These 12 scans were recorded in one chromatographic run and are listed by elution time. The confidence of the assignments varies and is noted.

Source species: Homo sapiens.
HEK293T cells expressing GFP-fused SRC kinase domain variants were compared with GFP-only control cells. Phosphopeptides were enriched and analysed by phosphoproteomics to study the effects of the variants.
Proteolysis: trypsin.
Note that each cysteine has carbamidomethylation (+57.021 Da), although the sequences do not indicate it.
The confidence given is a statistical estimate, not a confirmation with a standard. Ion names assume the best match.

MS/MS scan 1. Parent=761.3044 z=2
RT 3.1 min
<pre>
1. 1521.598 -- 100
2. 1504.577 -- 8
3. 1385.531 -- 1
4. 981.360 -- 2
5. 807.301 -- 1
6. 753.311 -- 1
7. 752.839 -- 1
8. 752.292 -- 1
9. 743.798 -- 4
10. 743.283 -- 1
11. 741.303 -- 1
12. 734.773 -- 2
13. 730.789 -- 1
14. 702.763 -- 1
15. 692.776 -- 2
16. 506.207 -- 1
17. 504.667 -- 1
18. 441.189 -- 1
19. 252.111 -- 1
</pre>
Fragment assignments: 807.301: y7; 981.360: y9; 692.776: y13++; 252.111: b2; 752.292: precursor-H2O++; 1521.598: precursor
Hits:
1) HNSTTSSTSSGGY[Phospho]R, probability 0.45
2) HNSTTSSTSS[Phospho]GGYR, probability 0.15
3) HNSTTSSTS[Phospho]SGGYR, probability 0.15
4) HNSTTSST[Phospho]SSGGYR, probability 0.10
Same sequence; the site is what is uncertain.
Measured neutral mass: 1520.594 Da

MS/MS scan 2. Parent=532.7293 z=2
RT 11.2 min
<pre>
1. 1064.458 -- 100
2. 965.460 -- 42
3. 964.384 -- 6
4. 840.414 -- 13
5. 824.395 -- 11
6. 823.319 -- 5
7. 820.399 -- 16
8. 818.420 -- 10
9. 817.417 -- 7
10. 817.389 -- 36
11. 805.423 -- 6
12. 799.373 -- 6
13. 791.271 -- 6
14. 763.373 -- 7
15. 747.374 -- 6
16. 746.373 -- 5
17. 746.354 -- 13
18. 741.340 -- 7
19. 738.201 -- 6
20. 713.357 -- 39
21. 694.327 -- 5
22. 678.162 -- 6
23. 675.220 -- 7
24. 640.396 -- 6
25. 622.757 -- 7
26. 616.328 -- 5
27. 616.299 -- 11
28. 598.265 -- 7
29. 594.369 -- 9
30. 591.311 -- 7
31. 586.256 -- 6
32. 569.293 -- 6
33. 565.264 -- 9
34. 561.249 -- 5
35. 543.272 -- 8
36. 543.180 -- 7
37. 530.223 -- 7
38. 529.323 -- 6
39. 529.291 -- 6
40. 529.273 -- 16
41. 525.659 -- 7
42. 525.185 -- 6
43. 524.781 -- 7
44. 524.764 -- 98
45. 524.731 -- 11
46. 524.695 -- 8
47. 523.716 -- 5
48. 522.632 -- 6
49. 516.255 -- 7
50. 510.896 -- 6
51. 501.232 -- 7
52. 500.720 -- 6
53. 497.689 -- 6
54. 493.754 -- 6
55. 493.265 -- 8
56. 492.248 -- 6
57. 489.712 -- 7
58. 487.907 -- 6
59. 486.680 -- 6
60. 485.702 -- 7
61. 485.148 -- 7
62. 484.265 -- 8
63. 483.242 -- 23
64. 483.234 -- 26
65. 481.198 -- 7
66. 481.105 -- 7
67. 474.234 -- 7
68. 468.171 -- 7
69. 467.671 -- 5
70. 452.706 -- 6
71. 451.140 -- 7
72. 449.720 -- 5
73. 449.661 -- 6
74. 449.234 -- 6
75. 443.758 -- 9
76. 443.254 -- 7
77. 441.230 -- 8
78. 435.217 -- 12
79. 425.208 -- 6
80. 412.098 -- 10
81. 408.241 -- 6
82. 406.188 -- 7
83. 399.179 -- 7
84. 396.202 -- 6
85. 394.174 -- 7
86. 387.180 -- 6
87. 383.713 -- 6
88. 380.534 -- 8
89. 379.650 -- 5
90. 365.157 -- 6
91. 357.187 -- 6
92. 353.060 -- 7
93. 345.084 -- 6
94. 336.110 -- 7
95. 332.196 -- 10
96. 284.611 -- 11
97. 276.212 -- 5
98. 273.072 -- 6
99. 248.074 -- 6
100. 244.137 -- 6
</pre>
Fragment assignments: 746.354: y5; 817.389: y6; 248.074: b2; 675.220: b5; 365.157: y5-NH3++; 799.373: y6-H2O; 523.716: precursor-H2O++
Hits:
1) SCAY[Phospho]LDKK, probability 0.90
Calculated mass: 1063.4409 Da; Mass error: +2.9 ppm; Measured neutral mass: 1063.444 Da

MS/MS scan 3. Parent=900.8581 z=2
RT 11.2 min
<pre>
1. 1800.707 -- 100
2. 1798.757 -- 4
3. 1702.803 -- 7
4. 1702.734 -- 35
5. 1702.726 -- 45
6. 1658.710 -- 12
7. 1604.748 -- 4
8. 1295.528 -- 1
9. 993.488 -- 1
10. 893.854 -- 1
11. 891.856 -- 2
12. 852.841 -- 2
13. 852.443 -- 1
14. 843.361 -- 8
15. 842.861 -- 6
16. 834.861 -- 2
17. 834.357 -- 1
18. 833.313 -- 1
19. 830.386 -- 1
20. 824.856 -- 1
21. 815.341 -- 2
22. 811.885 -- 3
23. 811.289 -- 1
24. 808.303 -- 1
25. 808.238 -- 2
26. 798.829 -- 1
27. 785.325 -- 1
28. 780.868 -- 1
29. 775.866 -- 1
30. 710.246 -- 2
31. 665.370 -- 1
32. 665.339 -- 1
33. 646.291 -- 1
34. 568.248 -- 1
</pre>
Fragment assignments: 665.339: y7; 993.488: y11; 808.238: b6; 710.246: b6-H3PO4; 1295.528: b13-H3PO4; 891.856: precursor-H2O++; 1800.707: precursor
Hits:
1) TS[Phospho]RDTS[Phospho]PSSGSAVSSSK, probability 0.20
2) T[Phospho]SRDTS[Phospho]PSSGSAVSSSK, probability 0.15
3) TSRDT[Phospho]S[Phospho]PSSGSAVSSSK, probability 0.10
Same sequence; the site is what is uncertain.
Measured neutral mass: 1799.702 Da

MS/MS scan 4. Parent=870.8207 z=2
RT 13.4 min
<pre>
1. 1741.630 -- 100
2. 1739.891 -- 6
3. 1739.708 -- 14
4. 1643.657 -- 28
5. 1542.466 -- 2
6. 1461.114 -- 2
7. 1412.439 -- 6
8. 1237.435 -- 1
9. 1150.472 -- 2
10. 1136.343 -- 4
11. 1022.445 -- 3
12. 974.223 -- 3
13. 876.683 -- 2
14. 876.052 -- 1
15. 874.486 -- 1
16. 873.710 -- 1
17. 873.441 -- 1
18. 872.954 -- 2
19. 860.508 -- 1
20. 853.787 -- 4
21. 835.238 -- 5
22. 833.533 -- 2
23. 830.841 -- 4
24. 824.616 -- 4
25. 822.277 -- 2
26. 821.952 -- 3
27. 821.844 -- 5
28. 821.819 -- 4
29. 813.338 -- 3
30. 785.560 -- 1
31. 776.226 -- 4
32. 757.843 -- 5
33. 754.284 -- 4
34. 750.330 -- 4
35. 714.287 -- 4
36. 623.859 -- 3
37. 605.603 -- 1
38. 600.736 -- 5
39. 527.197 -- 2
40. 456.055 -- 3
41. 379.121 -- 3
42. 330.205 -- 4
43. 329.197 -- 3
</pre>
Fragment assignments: 329.197: y3; 754.284: b7; 1412.439: b12; 821.819: precursor-H3PO4++
Hits:
1) KASGS[Phospho]ENEGDY[Phospho]NPGR, probability 0.30
2) KAS[Phospho]GS[Phospho]ENEGDYNPGR, probability 0.15
3) KAS[Phospho]GSENEGDY[Phospho]NPGR, probability 0.15
Same sequence; the site is what is uncertain.
Measured neutral mass: 1739.627 Da

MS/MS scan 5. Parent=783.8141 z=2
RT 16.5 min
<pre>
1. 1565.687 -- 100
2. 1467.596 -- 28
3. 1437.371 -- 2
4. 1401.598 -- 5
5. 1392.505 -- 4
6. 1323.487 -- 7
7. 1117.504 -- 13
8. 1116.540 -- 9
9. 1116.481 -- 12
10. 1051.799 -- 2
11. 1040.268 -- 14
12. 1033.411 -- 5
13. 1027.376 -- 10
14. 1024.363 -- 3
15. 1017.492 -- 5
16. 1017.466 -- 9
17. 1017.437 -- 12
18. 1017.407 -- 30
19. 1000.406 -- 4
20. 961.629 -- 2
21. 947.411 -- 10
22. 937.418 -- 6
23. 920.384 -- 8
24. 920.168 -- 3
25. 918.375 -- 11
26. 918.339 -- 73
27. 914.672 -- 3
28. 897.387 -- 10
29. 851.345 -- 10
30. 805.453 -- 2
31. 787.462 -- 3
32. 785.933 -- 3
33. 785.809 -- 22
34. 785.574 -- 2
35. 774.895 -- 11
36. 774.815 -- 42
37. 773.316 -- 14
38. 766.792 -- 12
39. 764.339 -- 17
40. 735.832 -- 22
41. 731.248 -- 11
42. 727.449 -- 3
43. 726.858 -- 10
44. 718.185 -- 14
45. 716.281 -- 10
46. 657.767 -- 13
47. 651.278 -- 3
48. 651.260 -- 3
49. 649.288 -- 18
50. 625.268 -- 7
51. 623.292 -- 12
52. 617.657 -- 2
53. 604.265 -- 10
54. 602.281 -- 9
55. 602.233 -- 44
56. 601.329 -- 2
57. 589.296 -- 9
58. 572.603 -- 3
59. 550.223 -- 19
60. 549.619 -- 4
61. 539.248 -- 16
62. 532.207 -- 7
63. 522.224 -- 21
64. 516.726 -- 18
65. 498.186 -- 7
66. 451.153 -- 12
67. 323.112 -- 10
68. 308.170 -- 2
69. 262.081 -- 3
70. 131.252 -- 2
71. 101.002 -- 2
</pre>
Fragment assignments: 602.233: y4; 716.281: y5; 918.339: y7; 1017.407: y8; 1116.481: y9; 451.153: b4; 550.223: b5; 649.288: b6; 851.345: b8; 1392.505: b12; 657.767: y11-H2O++; 532.207: b5-H2O; 522.224: a5; 774.815: precursor-H2O++
Hits:
1) M[Oxidation]SSEVVDSNPY[Phospho]SR, probability 0.99
Calculated mass: 1565.6069 Da; Mass error: +4.3 ppm; Measured neutral mass: 1565.614 Da

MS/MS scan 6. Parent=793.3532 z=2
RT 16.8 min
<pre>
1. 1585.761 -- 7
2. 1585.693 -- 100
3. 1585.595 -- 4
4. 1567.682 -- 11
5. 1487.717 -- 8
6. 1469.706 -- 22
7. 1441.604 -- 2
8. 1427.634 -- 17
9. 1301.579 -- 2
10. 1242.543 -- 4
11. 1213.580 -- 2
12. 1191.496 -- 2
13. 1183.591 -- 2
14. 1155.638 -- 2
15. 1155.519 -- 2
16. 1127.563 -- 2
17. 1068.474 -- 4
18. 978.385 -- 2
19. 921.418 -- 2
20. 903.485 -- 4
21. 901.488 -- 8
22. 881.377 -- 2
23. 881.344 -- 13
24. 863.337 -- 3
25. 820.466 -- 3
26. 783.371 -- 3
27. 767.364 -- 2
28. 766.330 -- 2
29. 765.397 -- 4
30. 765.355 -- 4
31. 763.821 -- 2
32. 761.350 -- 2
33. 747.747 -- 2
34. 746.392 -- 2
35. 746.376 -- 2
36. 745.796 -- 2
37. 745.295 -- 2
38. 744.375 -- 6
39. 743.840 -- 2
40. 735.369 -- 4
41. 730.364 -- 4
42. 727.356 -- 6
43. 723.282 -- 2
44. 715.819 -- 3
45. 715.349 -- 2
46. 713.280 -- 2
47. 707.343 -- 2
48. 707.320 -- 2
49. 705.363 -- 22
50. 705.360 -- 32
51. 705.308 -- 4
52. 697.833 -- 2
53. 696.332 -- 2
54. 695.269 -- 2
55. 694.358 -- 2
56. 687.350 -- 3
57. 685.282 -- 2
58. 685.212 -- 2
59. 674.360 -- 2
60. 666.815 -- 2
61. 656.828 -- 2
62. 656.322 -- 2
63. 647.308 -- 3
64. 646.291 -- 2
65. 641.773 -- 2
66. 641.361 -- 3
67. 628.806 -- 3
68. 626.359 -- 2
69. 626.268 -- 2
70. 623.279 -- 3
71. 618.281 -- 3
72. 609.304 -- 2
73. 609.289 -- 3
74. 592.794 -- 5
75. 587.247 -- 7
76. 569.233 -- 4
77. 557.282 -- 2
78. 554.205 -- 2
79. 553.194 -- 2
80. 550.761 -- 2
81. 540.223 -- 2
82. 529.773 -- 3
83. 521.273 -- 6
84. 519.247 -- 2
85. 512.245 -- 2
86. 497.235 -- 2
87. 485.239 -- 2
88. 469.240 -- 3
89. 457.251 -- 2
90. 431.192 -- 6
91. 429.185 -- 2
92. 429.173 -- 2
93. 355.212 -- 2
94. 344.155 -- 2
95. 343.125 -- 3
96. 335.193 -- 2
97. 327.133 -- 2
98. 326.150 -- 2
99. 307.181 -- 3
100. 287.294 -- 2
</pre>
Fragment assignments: 521.273: y4; 705.360: y6; 901.488: y8; 1068.474: y9; 1155.519: y10; 1242.543: y11; 1427.634: y13; 344.155: b4; 431.192: b5; 685.212: b7; 881.344: b9; 978.385: b10; 641.361: y6-CH4SO; 687.350: y6-H2O; 641.773: y12-NH3++; 705.308: y13-H2O++; 326.150: b4-H2O; 327.133: b4-NH3; 587.247: b7-H3PO4; 783.371: b9-H3PO4; 863.337: b9-H2O; 744.375: precursor-H3PO4++; 761.350: precursor-CH4SO++; 1585.693: precursor
Hits:
1) SAQGSSS[Phospho]PVPSM[Oxidation]VQK, probability 0.95
Calculated mass: 1584.6855 Da; Mass error: +4.0 ppm; Measured neutral mass: 1584.692 Da

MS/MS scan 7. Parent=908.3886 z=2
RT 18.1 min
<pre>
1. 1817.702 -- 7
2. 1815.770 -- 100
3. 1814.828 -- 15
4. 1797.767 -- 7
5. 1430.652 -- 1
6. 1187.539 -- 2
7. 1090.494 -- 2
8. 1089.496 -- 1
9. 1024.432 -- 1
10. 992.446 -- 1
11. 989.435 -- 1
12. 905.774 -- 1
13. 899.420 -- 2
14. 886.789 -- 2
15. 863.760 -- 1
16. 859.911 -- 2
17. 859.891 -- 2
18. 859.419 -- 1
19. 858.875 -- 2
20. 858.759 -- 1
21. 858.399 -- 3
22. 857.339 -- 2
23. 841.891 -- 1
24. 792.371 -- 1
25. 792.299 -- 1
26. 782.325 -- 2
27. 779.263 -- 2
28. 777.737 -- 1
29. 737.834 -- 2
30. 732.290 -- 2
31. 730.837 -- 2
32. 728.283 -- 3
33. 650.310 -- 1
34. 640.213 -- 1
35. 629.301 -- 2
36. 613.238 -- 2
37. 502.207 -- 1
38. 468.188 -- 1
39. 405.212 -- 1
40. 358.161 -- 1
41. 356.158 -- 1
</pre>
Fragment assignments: 405.212: y3; 629.301: y5; 792.371: y6; 992.446: y8; 1089.496: y9; 613.238: b4; 1024.432: b8; 1815.770: precursor
Hits:
1) IY[Phospho]QQNPEAYSHTER, probability 0.90
Calculated mass: 1814.7625 Da; Mass error: +0.1 ppm; Measured neutral mass: 1814.763 Da

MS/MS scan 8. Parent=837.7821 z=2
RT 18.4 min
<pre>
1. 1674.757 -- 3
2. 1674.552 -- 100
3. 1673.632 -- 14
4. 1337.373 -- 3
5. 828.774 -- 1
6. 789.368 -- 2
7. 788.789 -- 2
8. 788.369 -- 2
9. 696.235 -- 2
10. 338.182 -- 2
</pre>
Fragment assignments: 338.182: y2; 696.235: y4; 1337.373: b9; 788.789: precursor-H3PO4++; 828.774: precursor-H2O++; 1674.552: precursor
Hits:
1) GYDRY[Phospho]EDY[Phospho]DYR, probability 0.30
2) GY[Phospho]DRYEDY[Phospho]DYR, probability 0.25
Same sequence; the site is what is uncertain.
Measured neutral mass: 1673.550 Da

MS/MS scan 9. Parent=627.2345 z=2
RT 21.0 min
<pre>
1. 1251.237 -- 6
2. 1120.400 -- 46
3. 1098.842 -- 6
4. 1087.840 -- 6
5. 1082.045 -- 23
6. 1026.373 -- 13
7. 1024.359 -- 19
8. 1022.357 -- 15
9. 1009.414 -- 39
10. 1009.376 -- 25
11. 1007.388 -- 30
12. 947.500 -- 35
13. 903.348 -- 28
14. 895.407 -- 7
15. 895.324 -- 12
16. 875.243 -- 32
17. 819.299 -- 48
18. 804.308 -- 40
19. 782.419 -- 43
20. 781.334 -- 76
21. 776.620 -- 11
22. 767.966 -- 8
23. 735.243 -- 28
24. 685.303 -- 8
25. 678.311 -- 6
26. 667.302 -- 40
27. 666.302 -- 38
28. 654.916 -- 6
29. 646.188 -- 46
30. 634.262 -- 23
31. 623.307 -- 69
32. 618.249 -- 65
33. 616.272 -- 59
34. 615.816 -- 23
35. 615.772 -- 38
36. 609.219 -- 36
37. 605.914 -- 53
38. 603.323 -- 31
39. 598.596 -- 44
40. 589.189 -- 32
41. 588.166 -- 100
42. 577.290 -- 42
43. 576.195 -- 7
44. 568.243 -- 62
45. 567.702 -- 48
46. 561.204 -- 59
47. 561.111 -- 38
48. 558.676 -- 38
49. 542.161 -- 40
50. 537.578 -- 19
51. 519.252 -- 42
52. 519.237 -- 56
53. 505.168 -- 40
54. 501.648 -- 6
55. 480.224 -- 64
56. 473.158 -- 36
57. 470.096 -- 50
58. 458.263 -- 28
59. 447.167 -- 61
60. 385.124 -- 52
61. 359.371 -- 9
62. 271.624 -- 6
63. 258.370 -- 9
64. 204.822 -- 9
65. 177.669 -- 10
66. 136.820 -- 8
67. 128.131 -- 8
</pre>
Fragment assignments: 519.237: y4; 666.302: y5; 781.334: y6; 1024.359: y7; 588.166: b4; 735.243: b5; 567.702: y8-H2O++
Hits:
1) TQY[Phospho]DFPSCR, probability 0.98
Calculated mass: 1252.4584 Da; Mass error: -3.1 ppm; Measured neutral mass: 1252.454 Da

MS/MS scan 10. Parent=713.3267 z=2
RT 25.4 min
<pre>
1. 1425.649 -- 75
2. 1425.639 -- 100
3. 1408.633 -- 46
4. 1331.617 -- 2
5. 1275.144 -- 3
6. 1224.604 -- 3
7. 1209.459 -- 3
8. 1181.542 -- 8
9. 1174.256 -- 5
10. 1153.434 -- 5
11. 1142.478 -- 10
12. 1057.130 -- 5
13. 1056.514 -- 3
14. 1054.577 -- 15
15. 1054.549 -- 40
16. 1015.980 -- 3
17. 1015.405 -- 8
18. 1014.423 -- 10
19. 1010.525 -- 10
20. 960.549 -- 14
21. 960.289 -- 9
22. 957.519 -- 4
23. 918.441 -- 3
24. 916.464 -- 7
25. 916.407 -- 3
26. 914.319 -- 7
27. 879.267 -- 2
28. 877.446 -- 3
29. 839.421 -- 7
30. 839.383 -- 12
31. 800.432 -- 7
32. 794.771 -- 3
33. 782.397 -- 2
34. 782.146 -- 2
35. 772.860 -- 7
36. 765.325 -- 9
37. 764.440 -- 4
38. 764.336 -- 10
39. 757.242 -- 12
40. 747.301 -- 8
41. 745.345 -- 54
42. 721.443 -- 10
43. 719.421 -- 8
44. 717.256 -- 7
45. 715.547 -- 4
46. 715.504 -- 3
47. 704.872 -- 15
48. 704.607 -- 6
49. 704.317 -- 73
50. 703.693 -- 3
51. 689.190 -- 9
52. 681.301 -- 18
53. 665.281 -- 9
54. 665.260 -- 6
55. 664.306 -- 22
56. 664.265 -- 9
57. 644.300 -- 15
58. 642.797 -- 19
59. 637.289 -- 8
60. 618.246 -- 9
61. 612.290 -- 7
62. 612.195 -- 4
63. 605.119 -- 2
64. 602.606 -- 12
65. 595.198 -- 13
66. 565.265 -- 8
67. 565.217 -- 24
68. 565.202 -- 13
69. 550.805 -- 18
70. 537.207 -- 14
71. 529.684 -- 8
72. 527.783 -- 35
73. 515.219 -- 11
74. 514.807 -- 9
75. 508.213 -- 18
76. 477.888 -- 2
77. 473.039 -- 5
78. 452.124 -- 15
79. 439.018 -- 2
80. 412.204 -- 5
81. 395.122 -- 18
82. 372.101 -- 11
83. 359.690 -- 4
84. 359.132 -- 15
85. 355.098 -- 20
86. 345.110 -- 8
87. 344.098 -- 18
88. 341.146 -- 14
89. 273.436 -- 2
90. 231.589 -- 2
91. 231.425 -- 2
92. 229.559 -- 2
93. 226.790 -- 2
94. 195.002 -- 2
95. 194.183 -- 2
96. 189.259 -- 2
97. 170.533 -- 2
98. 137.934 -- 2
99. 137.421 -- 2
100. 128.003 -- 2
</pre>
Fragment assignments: 644.300: y5; 745.345: y6; 957.519: y8; 1054.549: y9; 527.783: y9++; 372.101: b2; 681.301: b5; 452.124: b3-NH3; 565.202: b4-NH3; 664.265: b5-NH3; 764.336: b6-H2O; 765.325: b6-NH3; 344.098: a2; 704.317: precursor-H2O++; 1425.639: precursor; 341.146: int(PNE)
Hits:
1) QY[Phospho]PLVTPNEER, probability 0.90
Calculated mass: 1424.6337 Da; Mass error: +3.6 ppm; Measured neutral mass: 1424.639 Da

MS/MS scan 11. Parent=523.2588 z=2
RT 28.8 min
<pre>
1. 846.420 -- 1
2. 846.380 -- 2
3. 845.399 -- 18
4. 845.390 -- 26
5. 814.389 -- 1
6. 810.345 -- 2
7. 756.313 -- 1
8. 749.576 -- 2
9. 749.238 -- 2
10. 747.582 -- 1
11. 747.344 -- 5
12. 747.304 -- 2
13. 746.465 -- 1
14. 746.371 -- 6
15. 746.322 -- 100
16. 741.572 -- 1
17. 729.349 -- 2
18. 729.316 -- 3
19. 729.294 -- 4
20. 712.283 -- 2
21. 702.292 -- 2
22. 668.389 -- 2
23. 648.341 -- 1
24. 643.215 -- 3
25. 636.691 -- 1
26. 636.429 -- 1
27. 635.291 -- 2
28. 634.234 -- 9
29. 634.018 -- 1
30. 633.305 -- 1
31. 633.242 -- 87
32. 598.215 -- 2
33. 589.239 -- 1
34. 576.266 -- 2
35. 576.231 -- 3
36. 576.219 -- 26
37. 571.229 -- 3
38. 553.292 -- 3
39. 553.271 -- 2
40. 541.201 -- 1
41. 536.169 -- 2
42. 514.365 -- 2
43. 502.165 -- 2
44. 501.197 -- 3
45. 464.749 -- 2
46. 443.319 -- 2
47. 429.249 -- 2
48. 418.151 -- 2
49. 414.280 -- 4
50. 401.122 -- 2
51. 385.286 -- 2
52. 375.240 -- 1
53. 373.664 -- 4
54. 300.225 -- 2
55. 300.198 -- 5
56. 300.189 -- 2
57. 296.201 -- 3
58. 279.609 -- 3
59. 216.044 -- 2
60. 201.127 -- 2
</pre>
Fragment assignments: 418.151: y2; 576.219: y4; 633.242: y5; 746.322: y6; 373.664: y6++; 845.390: y7; 201.127: b2; 300.189: b3; 401.122: y2-NH3; 502.165: y3-NH3; 279.609: y4-H2O++; 729.294: y6-NH3; 216.044: imm Y(ph)
Hits:
1) SLVLGGTY[Phospho]R, probability 0.99
Calculated mass: 1044.5005 Da; Mass error: +2.4 ppm; Measured neutral mass: 1044.503 Da

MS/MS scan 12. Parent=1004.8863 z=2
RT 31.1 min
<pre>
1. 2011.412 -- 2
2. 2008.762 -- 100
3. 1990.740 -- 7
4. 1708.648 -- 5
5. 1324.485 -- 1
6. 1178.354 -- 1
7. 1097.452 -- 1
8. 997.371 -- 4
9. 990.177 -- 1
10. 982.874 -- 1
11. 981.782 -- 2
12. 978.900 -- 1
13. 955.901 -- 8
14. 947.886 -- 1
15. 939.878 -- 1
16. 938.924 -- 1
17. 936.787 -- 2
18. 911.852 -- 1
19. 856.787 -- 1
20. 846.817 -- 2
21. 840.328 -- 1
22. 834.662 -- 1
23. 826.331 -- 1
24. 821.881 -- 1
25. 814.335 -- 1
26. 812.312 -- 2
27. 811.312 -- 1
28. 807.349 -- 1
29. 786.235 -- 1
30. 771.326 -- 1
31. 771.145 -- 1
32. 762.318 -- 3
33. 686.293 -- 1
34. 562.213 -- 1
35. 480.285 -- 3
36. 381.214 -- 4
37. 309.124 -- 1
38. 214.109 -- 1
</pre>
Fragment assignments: 381.214: y3; 480.285: y4; 1324.485: y11; 811.312: y14++; 1708.648: y15; 911.852: y16++; 814.335: b7; 1097.452: y10-H3PO4; 762.318: y14-H3PO4++; 955.901: precursor-H3PO4++; 2008.762: precursor
Hits:
1) WNSPAEEGS[Phospho]SDCEVFSK, probability 0.45
2) WNSPAEEGSS[Phospho]DCEVFSK, probability 0.45
Same sequence; the site is what is uncertain.
Measured neutral mass: 2007.758 Da